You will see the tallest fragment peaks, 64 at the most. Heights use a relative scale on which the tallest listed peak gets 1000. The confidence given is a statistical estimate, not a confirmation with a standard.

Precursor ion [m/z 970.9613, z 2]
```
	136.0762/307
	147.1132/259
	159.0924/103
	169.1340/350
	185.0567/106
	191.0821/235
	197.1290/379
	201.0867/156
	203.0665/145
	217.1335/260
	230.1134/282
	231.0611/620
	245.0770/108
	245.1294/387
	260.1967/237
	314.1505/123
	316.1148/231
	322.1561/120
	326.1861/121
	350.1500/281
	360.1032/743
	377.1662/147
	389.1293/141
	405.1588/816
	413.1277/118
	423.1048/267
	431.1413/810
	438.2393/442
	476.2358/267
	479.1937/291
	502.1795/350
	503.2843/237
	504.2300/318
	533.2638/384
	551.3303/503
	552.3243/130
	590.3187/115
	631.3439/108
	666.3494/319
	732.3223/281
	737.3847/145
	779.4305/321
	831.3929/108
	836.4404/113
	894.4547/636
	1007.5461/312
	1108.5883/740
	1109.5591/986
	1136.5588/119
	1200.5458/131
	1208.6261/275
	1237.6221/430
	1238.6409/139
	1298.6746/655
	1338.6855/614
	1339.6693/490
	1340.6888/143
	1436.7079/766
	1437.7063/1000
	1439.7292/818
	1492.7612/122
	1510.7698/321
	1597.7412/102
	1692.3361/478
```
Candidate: DDEAATTETIDLDLGSFK (90%)
Elemental formula: C82H129N19O35; Monoisotopic mass: 1939.8898 Da; Error: +9.4 ppm; Bond coverage: 13 of 17; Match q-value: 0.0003; Specificity: one end was not made by the enzyme
Peak annotations:
mz,ion
147.1132,y_1
203.0665,a_2
231.0611,b_2
316.1148,int(DEA)
360.1032,b_3
413.1277,b_4-H2O
431.1413,b_4
438.2393,y_4
502.1795,b_5
666.3494,y_6
779.4305,y_7
894.4547,y_8
1007.5461,y_9
1108.5883,y_10
1237.6221,y_11
1338.6855,y_12
1439.7292,y_13
1492.7612,y_14-H2O
1510.7698,y_14

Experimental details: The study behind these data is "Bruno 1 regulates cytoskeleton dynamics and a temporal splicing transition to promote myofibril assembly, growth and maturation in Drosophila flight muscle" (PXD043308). Organism: Drosophila melanogaster. Conditions of this sample: material: flight muscle. Protein digestion was performed with trypsin. Instrument: Q Exactive HF (fragmentation by HCD).